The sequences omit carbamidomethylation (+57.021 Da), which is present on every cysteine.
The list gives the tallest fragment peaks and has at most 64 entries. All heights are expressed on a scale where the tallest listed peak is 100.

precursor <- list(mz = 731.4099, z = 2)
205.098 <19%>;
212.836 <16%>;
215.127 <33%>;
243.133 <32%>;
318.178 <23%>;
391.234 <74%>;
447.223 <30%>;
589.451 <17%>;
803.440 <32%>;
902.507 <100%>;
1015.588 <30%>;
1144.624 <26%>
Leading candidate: GFLEIVANNLPFK (0.99)
PTMs: none; Formula: C70H108N16O18; Monoisotopic mass: 1460.8028 Da; Precursor mass error: +1.7 ppm; Explained intensity: 85%; Cleavages seen: 6 of 12; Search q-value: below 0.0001; Protein: Large ribosomal subunit protein uL16m (NEZAVI_LOCUS10533, A0A9P0HH94); Protein's organism: Nezara viridula; Precursor neutral mass: 1460.805 Da; Order not fixed by the main ion series: G1-F2, A7-L10, P11-K13
Annotated peaks: b2 = 205.098, int LE = 243.133, b3 = 318.178, y3 = 391.234, b4 = 447.223, y7 = 803.440, y8 = 902.507, y9 = 1015.588, y10 = 1144.624

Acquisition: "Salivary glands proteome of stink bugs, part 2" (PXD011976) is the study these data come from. The sample derives from Nezara viridula. enzyme=trypsin. Run on Q Exactive Plus.